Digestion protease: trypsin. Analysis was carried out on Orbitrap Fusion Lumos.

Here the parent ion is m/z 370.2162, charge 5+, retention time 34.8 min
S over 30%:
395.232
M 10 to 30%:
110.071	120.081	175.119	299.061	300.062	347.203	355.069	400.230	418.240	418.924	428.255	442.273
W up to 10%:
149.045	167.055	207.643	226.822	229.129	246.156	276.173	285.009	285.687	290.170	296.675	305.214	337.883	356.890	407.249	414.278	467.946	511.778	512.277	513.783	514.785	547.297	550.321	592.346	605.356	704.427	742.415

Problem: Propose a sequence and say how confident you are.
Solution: (+304.21)-HHK(+304.21)GDVFATAR [0.99]

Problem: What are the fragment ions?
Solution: {"y1": 175.119, "y2": 246.156, "y3": 347.203, "y4": 418.240, "b1": 442.273, "b2^2+": 290.170, "b3^3+": 337.883, "b4^3+": 356.890, "b5^2+": 592.346, "b5^3+": 395.232, "b6^3+": 428.255, "y2-NH3": 229.129, "y4-H2O": 400.230, "y5-H2O": 547.297, "b8-NH3^2+": 742.415, "a1": 414.278, "int K(+304.21)GD": 605.356, "int K(+304.21)GDV": 704.427, "Imm-H": 110.071, "Imm-F": 120.081, "intact tag": 305.214}

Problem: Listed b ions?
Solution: b1, b2, b3, b4, b5 and b6.

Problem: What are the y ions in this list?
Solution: y1, y2, y3 and y4.

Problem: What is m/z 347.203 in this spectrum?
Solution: Ion y3 is the peak at m/z 347.203: the last 3 residues (TAR), charge 1+.

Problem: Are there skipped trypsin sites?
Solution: Yes, 1; the enzyme did not cut after K3.